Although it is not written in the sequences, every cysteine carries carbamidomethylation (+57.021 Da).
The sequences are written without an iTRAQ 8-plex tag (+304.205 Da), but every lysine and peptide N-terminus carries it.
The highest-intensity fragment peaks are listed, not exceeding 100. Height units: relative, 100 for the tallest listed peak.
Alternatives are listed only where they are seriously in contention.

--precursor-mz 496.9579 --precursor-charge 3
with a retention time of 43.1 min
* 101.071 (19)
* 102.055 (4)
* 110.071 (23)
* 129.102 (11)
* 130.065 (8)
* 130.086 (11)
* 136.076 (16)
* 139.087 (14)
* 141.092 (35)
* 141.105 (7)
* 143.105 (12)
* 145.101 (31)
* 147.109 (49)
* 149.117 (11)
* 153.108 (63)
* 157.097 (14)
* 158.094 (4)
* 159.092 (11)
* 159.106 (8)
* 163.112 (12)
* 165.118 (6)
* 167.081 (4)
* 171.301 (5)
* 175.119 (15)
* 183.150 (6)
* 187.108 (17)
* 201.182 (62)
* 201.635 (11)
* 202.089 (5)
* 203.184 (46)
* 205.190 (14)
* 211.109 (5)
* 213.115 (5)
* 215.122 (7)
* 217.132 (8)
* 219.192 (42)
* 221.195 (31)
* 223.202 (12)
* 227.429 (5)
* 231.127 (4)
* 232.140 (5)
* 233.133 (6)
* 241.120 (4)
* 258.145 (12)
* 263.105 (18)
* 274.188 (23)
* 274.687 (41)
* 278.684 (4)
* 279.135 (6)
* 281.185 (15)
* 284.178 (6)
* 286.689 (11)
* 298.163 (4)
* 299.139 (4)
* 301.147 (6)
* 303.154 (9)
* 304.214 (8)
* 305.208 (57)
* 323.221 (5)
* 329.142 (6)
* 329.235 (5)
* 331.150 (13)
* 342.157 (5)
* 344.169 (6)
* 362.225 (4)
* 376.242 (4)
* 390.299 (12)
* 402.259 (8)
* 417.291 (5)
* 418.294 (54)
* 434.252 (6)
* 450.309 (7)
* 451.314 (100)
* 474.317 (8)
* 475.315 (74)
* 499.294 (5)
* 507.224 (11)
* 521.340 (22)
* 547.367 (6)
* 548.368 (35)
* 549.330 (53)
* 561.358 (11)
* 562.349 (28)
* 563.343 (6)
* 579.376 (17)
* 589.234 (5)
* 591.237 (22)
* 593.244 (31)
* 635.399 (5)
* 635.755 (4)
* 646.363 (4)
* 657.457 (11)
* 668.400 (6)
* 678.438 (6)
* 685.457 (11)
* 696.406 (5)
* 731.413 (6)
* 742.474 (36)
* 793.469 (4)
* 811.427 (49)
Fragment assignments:
imm. Q: 101.071
b1+: 402.259
y1+: 451.314
a2+: 521.340
b2+: 549.330
y2-NH3+: 562.349
y2+: 579.376
a3+: 668.400
y3+: 678.438
b3+: 696.406
y4+: 793.469
b4+: 811.427
Proposed peptide: PFFDVQK (very high, 99%)
Elemental formula: C57[13C]14H109N15[15N]2O17; Error: -5.3 ppm; Matched intensity: 20%; Measured neutral mass: 1487.852 Da; Order not fixed by the main ion series: none

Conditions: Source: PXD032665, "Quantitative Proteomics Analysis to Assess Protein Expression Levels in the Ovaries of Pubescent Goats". Species of origin: Capra hircus. Sample conditions: strain: Anhui white goat; material: ovary; itraq mix: prepubertal and pubertal ovaries. Digestion protease: trypsin. Instrument used: Q Exactive HF.